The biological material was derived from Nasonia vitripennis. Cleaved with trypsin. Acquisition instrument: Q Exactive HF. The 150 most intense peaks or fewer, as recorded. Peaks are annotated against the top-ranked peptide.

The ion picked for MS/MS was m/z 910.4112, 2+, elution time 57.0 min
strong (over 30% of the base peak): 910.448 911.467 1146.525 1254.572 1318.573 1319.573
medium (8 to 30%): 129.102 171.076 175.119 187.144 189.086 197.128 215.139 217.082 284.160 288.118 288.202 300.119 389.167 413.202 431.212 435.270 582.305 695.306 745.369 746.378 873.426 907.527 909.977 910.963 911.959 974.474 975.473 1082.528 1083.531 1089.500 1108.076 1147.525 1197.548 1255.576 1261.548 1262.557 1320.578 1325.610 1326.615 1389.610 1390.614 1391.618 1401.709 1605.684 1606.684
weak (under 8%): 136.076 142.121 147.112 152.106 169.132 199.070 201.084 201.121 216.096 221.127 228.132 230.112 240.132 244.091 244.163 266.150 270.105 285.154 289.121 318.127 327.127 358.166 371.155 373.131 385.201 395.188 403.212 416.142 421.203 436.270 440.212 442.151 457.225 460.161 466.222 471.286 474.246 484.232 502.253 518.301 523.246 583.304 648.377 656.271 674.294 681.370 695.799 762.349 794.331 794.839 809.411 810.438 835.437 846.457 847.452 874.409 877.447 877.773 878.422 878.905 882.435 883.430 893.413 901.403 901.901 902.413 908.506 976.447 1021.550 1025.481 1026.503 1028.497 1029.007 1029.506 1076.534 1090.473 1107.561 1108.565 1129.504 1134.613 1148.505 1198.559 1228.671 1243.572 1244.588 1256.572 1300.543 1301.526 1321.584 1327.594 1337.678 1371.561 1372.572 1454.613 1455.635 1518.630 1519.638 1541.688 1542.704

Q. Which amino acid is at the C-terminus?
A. Arginine [R].

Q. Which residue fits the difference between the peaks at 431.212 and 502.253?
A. Gap: 71.041 | Match: alanine (A) | Residue mass: 71.037

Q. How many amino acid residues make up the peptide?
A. 16 residues in total.

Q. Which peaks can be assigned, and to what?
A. 175.119 = y1, 288.202 = y2, 435.270 = y3, 582.305 = y4, 745.369 = y5, 873.426 = y6, 974.474 = y7, 1089.500 = y8, 1146.525 = y9, 1261.548 = y10, 1318.573 = y11, 1389.610 = y12, 695.306 = y12++, 1605.684 = y14, 215.139 = b2, 431.212 = b4, 502.253 = b5, 674.294 = b7, 681.370 = y5-CH4SO, 1082.528 = y9-CH4SO, 1129.504 = y9-NH3, 1197.548 = y10-CH4SO, 1254.572 = y11-CH4SO, 1325.610 = y12-CH4SO, 1541.688 = y14-CH4SO, 794.331 = y14-H2O++, 197.128 = b2-H2O, 284.160 = b3-H2O, 413.202 = b4-H2O, 187.144 = a2, 901.403 = precursor-H2O++, 171.076 = internal TS-H2O, 189.086 = internal TS, 199.070 = internal SE-H2O, 201.084 = internal EA, 217.082 = internal SE, 230.112 = internal TQ, 244.091 = internal AGD, 270.105 = internal SEA-H2O, 288.118 = internal SEA, 300.119 = internal TSE-H2O, 318.127 = internal TSE, 373.131 = internal EAGD, 389.167 = internal TSEA, 136.076 = imm. Y, 289.121 = internal SEA M+1, 436.270 = y3 M+1, 583.304 = y4 M+1, 746.378 = y5 M+1, 794.839 = y14-H2O++ M+1, 901.901 = precursor-H2O++ M+1, 975.473 = y7 M+1, 1083.531 = y9-CH4SO M+1, 1147.525 = y9 M+1, 1198.559 = y10-CH4SO M+1, 1255.576 = y11-CH4SO M+1, 1256.572 = y11-CH4SO M+2, 1262.557 = y10 M+1, 1319.573 = y11 M+1, 1320.578 = y11 M+2, 1321.584 = y11 M+3, 1326.615 = y12-CH4SO M+1, 1390.614 = y12 M+1, 1391.618 = y12 M+2, 1542.704 = y14-CH4SO M+1, 1606.684 = y14 M+1

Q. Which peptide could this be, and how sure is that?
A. LTSEAGDGDTQYM[Oxidation]FLR
Reliability: very strong

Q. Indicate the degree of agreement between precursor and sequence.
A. The calculated m/z comes out at 910.4120, for an error of -0.9 ppm.

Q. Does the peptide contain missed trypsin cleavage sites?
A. None present.